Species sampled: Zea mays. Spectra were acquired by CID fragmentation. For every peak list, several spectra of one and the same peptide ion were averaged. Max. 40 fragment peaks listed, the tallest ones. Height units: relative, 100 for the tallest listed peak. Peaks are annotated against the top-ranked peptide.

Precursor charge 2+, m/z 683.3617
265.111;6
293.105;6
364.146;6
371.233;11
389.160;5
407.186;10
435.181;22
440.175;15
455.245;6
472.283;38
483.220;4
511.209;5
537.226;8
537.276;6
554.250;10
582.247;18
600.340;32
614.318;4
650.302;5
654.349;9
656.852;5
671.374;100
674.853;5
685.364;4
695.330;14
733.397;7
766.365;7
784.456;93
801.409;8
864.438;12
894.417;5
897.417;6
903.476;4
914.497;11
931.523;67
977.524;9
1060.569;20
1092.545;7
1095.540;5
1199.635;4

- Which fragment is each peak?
  265.111 [YE-CO internal] | 293.105 [YE internal] | 364.146 [AYE internal] | 371.233 [y3] | 407.186 [a4] | 435.181 [b4] | 440.175 [YEF internal] | 472.283 [y4] | 511.209 [AYEF internal] | 554.250 [a5] | 582.247 [b5] | 600.340 [y5] | 654.349 [y6-NH3] | 671.374 [y6] | 695.330 [b6] | 766.365 [b7] | 784.456 [y7] | 894.417 [b8] | 914.497 [y8-NH3] | 931.523 [y8] | 1060.569 [y9]

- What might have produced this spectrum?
  AAYEFLAQTPVR
Confidence in the match: 99%

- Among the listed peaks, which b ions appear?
  b4, b5, b6, b7 and b8.

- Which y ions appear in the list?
  y3, y4, y5, y6, y7, y8 and y9.

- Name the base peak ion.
  You are looking at y6 at m/z 671.374, which corresponds to the last 6 residues (AQTPVR), charge 1+.